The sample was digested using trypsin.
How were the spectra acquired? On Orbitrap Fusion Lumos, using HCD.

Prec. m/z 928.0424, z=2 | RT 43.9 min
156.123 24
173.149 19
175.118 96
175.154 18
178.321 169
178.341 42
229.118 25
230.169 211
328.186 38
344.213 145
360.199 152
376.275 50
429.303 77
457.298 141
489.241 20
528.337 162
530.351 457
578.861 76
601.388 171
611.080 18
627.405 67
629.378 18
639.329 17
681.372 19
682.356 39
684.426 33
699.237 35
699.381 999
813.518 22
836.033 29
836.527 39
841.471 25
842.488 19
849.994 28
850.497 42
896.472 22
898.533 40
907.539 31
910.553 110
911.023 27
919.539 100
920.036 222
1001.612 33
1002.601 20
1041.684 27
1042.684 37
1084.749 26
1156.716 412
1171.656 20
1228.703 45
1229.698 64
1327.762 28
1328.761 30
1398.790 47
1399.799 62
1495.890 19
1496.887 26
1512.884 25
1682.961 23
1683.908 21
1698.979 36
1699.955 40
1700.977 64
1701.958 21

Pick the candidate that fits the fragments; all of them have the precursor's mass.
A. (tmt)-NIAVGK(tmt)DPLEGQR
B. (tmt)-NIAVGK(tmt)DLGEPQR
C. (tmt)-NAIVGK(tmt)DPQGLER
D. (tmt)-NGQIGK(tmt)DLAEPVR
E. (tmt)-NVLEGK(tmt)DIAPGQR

Candidate A, (tmt)-NIAVGK(tmt)DPLEGQR.

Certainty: 0.99
Assignments: y6 (699.381), b7 (1156.716), cleaved tag (230.169), b3 (528.337), y3 (360.199), b1 (344.213), b2 (457.298), precursor-NH3 2+ (919.539), y1 (175.118), a2 (429.303), b7 2+ (578.861), b4 (627.405), y11 isotope (1399.799), y11 (1398.790), y6-NH3 (682.356), b5 (684.426), y10 isotope (1328.761), y10 (1327.762), b6 (1041.684), b10 isotope (1496.887), y8 (1171.656), y4 (489.241), y6-H2O (681.372), b10 (1495.890)